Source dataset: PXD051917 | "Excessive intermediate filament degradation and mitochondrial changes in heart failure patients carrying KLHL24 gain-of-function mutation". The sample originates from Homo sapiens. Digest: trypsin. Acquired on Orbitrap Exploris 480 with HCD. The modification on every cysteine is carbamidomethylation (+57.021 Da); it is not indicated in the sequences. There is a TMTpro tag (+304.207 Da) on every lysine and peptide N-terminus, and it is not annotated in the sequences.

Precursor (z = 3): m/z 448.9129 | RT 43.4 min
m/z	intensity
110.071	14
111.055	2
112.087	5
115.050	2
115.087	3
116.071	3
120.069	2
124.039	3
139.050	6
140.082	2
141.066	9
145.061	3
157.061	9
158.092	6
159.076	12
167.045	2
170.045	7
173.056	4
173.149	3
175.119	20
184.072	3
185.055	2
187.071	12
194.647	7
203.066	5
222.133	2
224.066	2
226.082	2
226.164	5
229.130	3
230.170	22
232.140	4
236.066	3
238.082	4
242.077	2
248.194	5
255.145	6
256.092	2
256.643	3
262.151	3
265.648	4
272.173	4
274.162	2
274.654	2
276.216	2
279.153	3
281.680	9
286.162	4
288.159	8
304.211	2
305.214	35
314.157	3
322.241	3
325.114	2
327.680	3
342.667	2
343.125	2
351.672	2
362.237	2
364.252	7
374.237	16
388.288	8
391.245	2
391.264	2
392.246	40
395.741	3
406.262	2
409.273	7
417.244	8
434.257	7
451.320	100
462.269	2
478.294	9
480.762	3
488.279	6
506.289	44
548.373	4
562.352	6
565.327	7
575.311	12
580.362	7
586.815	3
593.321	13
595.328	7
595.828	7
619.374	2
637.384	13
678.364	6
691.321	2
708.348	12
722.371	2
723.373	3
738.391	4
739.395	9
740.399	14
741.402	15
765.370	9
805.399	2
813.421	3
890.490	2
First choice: SNSDGEK
P(correct): 98%
PTMs: only the fixed ones; Monoisotopic mass: 1343.7178 Da; Mass error: -0.7 ppm; Intensity explained: 51%; Bonds covered: 6 of 6; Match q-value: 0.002; Source protein: Guanine nucleotide-binding protein G(s) subunit alpha isoforms short (GNAS, P63092); Order not fixed by the main ion series: none
Matched peaks: internal DG-CO (145.061) | internal GE-CO (159.076) | internal DG (173.056) | internal SD-H2O (185.055) | internal GE (187.071) | internal SD (203.066) | y1^2 (226.164) | y2-H2O^2 (281.680) | cleaved tag (305.214) | a1 (364.252) | b1 (392.246) | y1 (451.320) | a2 (478.294) | b2-H2O (488.279) | b2 (506.289) | y2-H2O (562.352) | a3 (565.327) | b3-H2O (575.311) | y2 (580.362) | b3 (593.321) | y3-H2O (619.374) | y3 (637.384) | b4-NH3 (691.321) | b4 (708.348) | b5 (765.370)